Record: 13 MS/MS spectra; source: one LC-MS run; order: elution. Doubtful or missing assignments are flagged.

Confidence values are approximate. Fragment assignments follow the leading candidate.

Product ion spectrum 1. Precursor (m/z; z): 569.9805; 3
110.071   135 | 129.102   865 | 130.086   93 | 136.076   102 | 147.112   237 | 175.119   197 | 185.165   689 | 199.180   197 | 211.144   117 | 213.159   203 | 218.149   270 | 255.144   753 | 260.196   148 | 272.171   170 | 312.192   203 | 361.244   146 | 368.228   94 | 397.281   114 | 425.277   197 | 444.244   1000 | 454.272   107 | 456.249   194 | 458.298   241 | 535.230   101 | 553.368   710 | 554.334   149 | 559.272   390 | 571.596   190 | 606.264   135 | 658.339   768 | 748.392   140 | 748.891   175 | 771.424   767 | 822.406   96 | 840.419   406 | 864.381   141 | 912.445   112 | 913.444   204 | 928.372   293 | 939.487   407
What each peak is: {"147.112": "y(1)", "218.149": "y(2)", "748.392": "y(13)++", "213.159": "b(2)", "129.102": "y(1)-H2O", "130.086": "y(1)-NH3", "185.165": "a(2)", "110.071": "imm(H)", "748.891": "y(13)++ isotope"}
Candidate sequences:
- IVKIDVDQHEELAAK (low, 60%)
- none of these (low, 40%)

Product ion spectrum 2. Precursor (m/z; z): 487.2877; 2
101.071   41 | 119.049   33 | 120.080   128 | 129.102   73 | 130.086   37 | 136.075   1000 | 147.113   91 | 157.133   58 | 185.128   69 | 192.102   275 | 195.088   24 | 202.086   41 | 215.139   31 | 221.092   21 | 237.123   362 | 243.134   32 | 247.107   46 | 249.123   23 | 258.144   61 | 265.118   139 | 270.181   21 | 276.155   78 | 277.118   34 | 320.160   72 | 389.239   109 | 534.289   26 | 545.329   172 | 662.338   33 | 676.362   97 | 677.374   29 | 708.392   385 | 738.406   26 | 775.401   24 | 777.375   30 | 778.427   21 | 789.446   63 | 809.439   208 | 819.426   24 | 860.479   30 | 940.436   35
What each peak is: {"147.113": "y(1)", "676.362": "y(8)", "789.446": "y(9)", "860.479": "y(10)", "185.128": "b(2)", "129.102": "y(1)-H2O", "130.086": "y(1)-NH3", "258.144": "y(6)-NH3++", "157.133": "a(2)"}
Candidate sequences:
- IAIGSGGLTGK (high, 90%)

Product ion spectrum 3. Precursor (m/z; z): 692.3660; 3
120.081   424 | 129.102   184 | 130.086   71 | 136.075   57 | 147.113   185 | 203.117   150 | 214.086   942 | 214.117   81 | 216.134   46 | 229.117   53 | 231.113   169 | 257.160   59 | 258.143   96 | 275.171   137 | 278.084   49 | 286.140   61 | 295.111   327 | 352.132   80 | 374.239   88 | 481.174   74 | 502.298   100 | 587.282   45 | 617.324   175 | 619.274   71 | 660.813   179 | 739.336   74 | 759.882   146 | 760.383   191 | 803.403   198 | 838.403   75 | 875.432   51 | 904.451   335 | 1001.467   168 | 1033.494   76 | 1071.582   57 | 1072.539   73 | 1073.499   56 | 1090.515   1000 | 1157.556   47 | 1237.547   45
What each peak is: {"147.113": "y(1)", "759.882": "y(13)++", "229.117": "b(2)", "129.102": "y(1)-H2O", "130.086": "y(1)-NH3", "214.117": "b(4)-NH3++", "136.075": "imm(Y)", "760.383": "y(13)++ isotope"}
Candidate sequences:
- IDSKIPEGPVAEKWTNYK (low, 60%)
- none of these (low, 40%)
Probable co-eluting peptide: FM(+15.99)GETWDQVQK (2+), giving y(2) 275.171, b(2) 295.111, b(3) 352.132, y(3) 374.239, b(4) 481.174, y(4) 502.298, y(5) 617.324, y(6) 803.403, y(7) 904.451, y(8) 1033.494, y(9) 1090.515, y(10) 1237.547

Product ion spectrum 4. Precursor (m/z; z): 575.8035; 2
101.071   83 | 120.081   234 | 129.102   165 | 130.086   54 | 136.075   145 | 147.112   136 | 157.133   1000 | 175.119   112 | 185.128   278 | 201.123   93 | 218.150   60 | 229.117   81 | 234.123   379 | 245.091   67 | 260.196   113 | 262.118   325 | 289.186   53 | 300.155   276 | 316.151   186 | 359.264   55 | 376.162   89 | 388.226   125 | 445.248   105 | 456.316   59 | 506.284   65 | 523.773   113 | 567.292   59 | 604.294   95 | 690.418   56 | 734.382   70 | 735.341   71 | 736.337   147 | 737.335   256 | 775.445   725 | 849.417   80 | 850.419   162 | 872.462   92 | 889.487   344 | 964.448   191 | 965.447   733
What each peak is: {"175.119": "y(1)", "775.445": "y(6)", "388.226": "y(6)++", "889.487": "y(7)", "445.248": "y(7)++", "262.118": "b(2)", "376.162": "b(3)", "872.462": "y(7)-NH3", "245.091": "b(2)-NH3", "234.123": "a(2)", "567.292": "prec-NH3++", "120.081": "imm(F)"}
Candidate sequences:
- NFNPFDLKR (high, 90%)

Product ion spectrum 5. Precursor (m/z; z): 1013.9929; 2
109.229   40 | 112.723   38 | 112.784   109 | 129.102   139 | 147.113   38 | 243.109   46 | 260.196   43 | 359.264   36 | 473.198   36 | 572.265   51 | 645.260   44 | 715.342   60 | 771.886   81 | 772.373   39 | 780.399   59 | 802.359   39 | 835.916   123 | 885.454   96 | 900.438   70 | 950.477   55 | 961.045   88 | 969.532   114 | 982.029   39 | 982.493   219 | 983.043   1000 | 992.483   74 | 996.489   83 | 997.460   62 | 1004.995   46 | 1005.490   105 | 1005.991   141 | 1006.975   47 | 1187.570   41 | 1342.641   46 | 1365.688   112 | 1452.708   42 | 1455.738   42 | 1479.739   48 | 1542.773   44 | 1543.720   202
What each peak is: {"147.113": "y(1)", "992.483": "y(9)", "1365.688": "y(12)", "1452.708": "y(13)", "243.109": "b(2)", "129.102": "y(1)-H2O", "645.260": "b(6)-NH3"}
Candidate sequences:
- QNFANSPYIATNSMVQNK (high, 90%)

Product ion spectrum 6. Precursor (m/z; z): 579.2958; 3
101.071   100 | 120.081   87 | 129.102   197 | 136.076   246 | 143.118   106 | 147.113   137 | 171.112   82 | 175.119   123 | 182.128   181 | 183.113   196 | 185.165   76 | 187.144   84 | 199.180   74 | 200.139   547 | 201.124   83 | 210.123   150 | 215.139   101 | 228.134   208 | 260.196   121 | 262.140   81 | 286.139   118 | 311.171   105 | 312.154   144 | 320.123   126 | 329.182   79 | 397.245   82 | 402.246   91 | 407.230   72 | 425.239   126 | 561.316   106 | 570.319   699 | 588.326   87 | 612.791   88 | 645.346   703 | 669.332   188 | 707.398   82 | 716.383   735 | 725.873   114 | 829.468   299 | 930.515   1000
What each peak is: {"147.113": "y(1)", "262.140": "y(2)", "612.791": "y(10)++", "669.332": "y(11)++", "725.873": "y(12)++", "286.139": "b(3)", "129.102": "y(1)-H2O", "101.071": "imm(Q)", "136.076": "imm(Y)"}
Candidate sequences:
- ADVLIEDQLAKYDDK (high, 90%)

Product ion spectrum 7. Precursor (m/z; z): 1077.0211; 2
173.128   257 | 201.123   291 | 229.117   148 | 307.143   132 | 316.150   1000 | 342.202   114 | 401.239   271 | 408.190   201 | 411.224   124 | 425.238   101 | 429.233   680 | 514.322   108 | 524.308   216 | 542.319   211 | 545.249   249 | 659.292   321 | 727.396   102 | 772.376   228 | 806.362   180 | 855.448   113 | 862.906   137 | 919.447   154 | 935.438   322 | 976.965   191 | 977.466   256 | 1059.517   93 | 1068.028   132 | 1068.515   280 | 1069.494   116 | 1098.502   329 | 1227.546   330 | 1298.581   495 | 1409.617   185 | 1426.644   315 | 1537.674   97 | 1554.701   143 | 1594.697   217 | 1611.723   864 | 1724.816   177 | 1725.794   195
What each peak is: {"307.143": "y(2)", "408.190": "y(3)", "545.249": "y(4)", "659.292": "y(5)", "772.376": "y(6)", "935.438": "y(7)", "1098.502": "y(8)", "1227.546": "y(9)", "1298.581": "y(10)", "1426.644": "y(11)", "1554.701": "y(12)", "1611.723": "y(13)", "806.362": "y(13)++", "1724.816": "y(14)", "862.906": "y(14)++", "919.447": "y(15)++", "976.965": "y(16)++", "201.123": "b(2)", "316.150": "b(3)", "429.233": "b(4)", "542.319": "b(5)", "727.396": "b(7)", "855.448": "b(8)", "1409.617": "y(11)-NH3", "1537.674": "y(12)-NH3", "1594.697": "y(13)-NH3", "411.224": "b(4)-H2O", "524.308": "b(5)-H2O", "173.128": "a(2)", "401.239": "a(4)", "514.322": "a(5)", "1068.515": "prec-NH3++", "229.117": "int DL", "342.202": "int DLL", "977.466": "y(16)++ isotope"}
Candidate sequences:
- TVDLLGQQAEYYLNHTC(+57.02)K (very high, 99%)

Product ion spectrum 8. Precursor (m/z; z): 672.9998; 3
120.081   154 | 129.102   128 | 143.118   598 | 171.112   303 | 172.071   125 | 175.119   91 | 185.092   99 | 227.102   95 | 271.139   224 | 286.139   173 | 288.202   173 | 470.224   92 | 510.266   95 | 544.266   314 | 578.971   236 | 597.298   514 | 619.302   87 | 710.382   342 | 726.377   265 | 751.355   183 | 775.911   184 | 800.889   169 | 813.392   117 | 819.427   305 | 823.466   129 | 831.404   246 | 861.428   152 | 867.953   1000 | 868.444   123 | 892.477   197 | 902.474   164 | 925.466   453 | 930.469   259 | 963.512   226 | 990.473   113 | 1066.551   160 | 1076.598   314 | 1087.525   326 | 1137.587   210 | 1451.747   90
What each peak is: {"175.119": "y(1)", "619.302": "y(5)", "861.428": "y(7)", "990.473": "y(8)", "1087.525": "y(9)", "544.266": "y(9)++", "831.404": "b(7)", "930.469": "b(8)", "813.392": "b(7)-H2O", "902.474": "a(8)"}
Candidate sequences:
- LRMEVDSVPEELDEISR (high, 90%)

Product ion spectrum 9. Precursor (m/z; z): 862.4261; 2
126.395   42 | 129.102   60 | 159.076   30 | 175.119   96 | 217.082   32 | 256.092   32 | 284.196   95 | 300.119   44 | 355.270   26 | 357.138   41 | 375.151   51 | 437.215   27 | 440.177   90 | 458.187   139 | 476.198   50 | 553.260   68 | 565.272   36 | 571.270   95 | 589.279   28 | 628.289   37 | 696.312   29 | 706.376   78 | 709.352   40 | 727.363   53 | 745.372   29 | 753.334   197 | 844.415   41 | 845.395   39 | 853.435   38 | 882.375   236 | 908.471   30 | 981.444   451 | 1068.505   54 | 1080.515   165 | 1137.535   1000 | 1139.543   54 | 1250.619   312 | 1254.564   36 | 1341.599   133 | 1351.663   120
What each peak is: {"706.376": "y(6)", "908.471": "y(8)", "1068.505": "y(9)", "1139.543": "y(10)", "1254.564": "y(11)", "1341.599": "y(12)", "284.196": "b(3)", "129.102": "y(1)-H2O"}
Candidate sequences:
- LGLVSDAC(+57.02)TTPFSVEK (high, 90%)
Probable co-eluting peptide: GTDTTIGVVEGMQFDR (2+), giving b(2) 159.076, y(1) 175.119, b(4) 375.151, y(3) 437.215, b(5) 476.198, y(4) 565.272, b(6) 589.279, y(5) 696.312, b(8) 745.372, y(6) 753.334, y(7) 882.375, y(8) 981.444, y(9) 1080.515, y(10) 1137.535, y(11) 1250.619, y(12) 1351.663

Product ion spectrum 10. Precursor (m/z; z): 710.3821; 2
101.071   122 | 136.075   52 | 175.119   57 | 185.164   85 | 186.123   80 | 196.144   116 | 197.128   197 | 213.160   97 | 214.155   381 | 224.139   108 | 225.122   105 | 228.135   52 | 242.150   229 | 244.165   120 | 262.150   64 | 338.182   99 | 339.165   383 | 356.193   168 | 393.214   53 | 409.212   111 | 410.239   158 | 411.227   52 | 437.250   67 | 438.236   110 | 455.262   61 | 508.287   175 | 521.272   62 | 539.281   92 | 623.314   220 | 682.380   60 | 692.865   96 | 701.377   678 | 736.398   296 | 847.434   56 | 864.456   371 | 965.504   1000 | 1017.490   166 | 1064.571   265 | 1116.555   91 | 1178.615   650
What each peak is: {"175.119": "y(1)", "262.150": "y(2)", "508.287": "y(4)", "623.314": "y(5)", "736.398": "y(6)", "864.456": "y(7)", "965.504": "y(8)", "1064.571": "y(9)", "1178.615": "y(10)", "242.150": "b(2)", "356.193": "b(3)", "455.262": "b(4)", "847.434": "y(7)-NH3", "224.139": "b(2)-H2O", "225.122": "b(2)-NH3", "338.182": "b(3)-H2O", "339.165": "b(3)-NH3", "437.250": "b(4)-H2O", "438.236": "b(4)-NH3", "539.281": "b(5)-NH3", "101.071": "a(1)", "214.155": "a(2)", "701.377": "prec-H2O++", "228.135": "int LN"}
Candidate sequences:
- QLNVTQLDVFSR (very high, 99%)

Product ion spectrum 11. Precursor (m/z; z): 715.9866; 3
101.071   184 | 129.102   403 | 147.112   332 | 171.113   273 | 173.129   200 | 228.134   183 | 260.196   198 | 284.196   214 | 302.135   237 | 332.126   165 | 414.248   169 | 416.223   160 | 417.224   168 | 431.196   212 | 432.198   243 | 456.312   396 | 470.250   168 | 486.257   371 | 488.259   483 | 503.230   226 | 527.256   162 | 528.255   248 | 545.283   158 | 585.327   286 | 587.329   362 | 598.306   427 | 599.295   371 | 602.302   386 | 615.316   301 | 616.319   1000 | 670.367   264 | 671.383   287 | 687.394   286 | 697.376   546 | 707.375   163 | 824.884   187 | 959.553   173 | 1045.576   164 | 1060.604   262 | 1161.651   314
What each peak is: {"147.112": "y(1)", "260.196": "y(2)", "824.884": "y(14)++", "129.102": "y(1)-H2O", "101.071": "imm(Q)"}
Candidate sequences:
- (-17.03)-QWAEENEHAC(+57.02)SLADYVIK (low, 60%)
- none of these (low, 40%)

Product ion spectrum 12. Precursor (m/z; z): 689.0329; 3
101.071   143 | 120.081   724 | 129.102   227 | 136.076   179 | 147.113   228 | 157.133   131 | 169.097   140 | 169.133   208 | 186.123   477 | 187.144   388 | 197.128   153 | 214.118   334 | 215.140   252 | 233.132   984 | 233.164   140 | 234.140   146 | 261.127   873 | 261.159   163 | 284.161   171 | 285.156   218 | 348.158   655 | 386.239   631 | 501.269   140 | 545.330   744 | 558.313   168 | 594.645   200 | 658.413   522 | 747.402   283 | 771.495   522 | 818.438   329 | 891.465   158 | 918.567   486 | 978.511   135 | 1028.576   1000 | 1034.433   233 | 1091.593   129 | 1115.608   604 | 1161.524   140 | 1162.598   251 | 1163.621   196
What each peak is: {"147.113": "y(1)", "545.330": "y(5)", "658.413": "y(6)", "771.495": "y(7)", "918.567": "y(8)", "1034.433": "b(11)", "129.102": "y(1)-H2O", "101.071": "imm(Q)", "120.081": "imm(F)"}
Candidate sequences:
- ASSGTSVSNQDLFILPTISK (high, 90%)
Probable co-eluting peptide: M(+15.99)ISPLAFVDPAAK (2+), giving b(2) 261.127, b(3) 348.158, y(4) 386.239, y(5) 501.269, y(7) 747.402, y(8) 818.438, y(10) 1028.576, y(11) 1115.608

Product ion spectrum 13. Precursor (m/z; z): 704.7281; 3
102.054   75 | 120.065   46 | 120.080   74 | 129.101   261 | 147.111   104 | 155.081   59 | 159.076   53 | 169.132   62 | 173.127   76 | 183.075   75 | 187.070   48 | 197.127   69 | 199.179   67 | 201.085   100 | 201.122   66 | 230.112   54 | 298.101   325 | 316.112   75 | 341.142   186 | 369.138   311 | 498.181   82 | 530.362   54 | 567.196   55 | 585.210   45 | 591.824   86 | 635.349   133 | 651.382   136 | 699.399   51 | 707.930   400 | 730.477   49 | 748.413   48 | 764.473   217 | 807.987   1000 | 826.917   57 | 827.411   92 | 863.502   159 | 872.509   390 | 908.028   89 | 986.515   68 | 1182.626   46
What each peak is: {"147.111": "y(1)", "530.362": "y(5)", "730.477": "y(7)", "651.382": "y(12)++", "707.930": "y(13)++", "764.473": "y(14)++", "807.987": "y(15)++", "872.509": "y(16)++", "908.028": "y(17)++", "183.075": "b(2)", "298.101": "b(3)", "369.138": "b(4)", "498.181": "b(5)", "585.210": "b(6)", "827.411": "b(16)++", "129.101": "y(1)-H2O", "863.502": "y(16)-H2O++", "567.196": "b(6)-H2O", "155.081": "a(2)", "341.142": "a(4)", "159.076": "int AD-CO", "173.127": "int SI-CO", "187.070": "int AD", "201.085": "int AE", "201.122": "int SI", "316.112": "int DAE", "102.054": "imm(E)"}
Candidate sequences:
- (-17.03)-QADAESIINSLKESIAALKK (high, 90%)

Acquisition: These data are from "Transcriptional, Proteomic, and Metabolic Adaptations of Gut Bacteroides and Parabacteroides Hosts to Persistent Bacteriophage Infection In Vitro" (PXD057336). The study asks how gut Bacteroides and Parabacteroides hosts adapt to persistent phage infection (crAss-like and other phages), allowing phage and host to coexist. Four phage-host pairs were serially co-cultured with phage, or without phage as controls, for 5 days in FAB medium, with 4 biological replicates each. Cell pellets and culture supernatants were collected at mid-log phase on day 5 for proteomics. The digesting enzyme was trypsin. Fragmentation by HCD; spectra measured on Orbitrap Exploris 480.